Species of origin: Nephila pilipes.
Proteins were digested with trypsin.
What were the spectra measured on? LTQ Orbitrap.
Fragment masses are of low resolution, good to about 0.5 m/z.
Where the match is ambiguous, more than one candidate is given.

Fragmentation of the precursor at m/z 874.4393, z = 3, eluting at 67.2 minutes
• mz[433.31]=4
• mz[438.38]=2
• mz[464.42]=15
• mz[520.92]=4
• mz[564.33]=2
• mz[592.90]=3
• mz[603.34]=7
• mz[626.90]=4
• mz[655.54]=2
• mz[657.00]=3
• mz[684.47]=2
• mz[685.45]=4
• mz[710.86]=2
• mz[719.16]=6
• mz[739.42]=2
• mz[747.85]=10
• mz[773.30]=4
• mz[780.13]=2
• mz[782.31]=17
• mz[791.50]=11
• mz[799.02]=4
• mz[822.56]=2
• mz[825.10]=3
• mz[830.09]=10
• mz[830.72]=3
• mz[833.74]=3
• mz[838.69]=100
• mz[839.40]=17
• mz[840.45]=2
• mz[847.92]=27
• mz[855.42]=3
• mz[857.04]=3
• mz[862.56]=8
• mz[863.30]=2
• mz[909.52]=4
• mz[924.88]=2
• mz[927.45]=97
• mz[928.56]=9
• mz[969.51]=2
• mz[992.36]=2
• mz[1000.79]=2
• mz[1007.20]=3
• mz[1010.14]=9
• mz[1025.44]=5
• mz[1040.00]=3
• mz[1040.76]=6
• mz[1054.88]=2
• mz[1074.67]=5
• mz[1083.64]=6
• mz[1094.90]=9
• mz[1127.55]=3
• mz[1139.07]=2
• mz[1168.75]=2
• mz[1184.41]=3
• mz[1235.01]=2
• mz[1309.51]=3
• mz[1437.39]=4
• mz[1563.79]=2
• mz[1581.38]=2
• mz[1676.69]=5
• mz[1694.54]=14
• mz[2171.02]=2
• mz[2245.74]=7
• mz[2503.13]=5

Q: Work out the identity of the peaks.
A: 433.31: y5, 603.34: y7 +GL, 773.30: y9 +GL, 830.09: y10 +G, 927.45: y11 +P, 464.42: y11^2, 520.92: y12^2 +L, 1127.55: y13 +S, 1184.41: y14 +G, 592.90: y14^2, 657.00: y16^2 +GA, 685.45: y17^2 +G, 799.02: y19^2 +NL, 969.51: y24^2, 1083.64: y27^2 +GGN, 1025.44: b15, 626.90: b17^2 +NL, 1309.51: b18 +G, 719.16: b20^2 +GA, 747.85: b21^2 +G, 791.50: b22^2 +S, 1694.54: b23 +L, 847.92: b23^2, 924.88: b25^2 +PG, 1010.14: b27^2 +GL, 1094.90: b29^2 +GL, 909.52: y11-H2O, 1074.67: y27-H2O^2, 780.13: b12-H2O, 1563.79: b22-H2O, 782.31: b22-H2O^2, 1676.69: b23-H2O, 838.69: b23-H2O^2, 2171.02: b29-H2O, 928.56: y11 iso1

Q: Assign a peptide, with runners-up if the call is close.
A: GGGGGGIGGNGGGGINLGGAGSLPGGLGLGDGGK
Estimated confidence: almost certain, 99%
Also possible: none found

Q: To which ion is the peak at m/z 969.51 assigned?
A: That peak, m/z 969.51, is y24^2: the last 24 residues (GGGGINLGGAGSLPGGLGLGDGGK), charge 2+.

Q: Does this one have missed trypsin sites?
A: None present.

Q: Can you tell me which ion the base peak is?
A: The m/z 838.69 peak is b23-H2O^2, meaning the first 23 residues (GGGGGGIGGNGGGGINLGGAGSL), charge 2+ after loss of water.

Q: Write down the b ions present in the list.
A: b15, b17, b18, b20, b21, b22, b23, b25, b27 and b29.